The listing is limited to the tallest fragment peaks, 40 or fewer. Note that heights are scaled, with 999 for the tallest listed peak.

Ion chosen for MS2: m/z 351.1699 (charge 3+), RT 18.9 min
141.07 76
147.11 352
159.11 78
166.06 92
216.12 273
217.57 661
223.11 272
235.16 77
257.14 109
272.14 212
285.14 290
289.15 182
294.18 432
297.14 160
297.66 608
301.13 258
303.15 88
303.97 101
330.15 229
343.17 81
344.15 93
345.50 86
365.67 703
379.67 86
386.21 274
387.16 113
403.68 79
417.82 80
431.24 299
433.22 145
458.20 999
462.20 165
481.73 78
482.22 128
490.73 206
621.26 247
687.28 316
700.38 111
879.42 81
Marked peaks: 147.11 [y1 +K]; 294.18 [y2 +F]; 431.24 [y3 +H]; 216.12 [y3²⁺]; 297.66 [y4²⁺ +Y]; 433.22 [y6²⁺ +RD]; 490.73 [y7²⁺ +D]; 343.17 [b3 +ADR]; 458.20 [b4 +D]; 621.26 [b5 +Y]; 379.67 [b6²⁺ +H]; 289.15 [y4-NH3²⁺]; 481.73 [y7-H2O²⁺]; 482.22 [y7-NH3²⁺]; 345.50 [precursor-NH3³⁺]; 257.14 [int HF-CO]; 272.14 [int DR]; 285.14 [int HF]; 301.13 [int YH]; 387.16 [int DRD]
Sequences that fit:
1. ADRDYHFK - 99%
PTMs: none
Molecular formula: C47H66N14O14
Calculated mass: 1050.4883 Da
Precursor error: -0.4 ppm
Cleavages seen: 7 of 7
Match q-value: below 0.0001
Residues the ladder does not order: none

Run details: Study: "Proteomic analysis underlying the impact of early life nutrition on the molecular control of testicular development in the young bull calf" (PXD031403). Sample organism: Bos taurus. Testis tissue homogenized, digested with PreOmics iST kit; label-free DDA on Q Exactive HF-X with M-Class UPLC, C18 column, 85 min gradient. Experimental condition: material: testes parenchyma. enzyme=trypsin. Spectra were acquired by HCD fragmentation.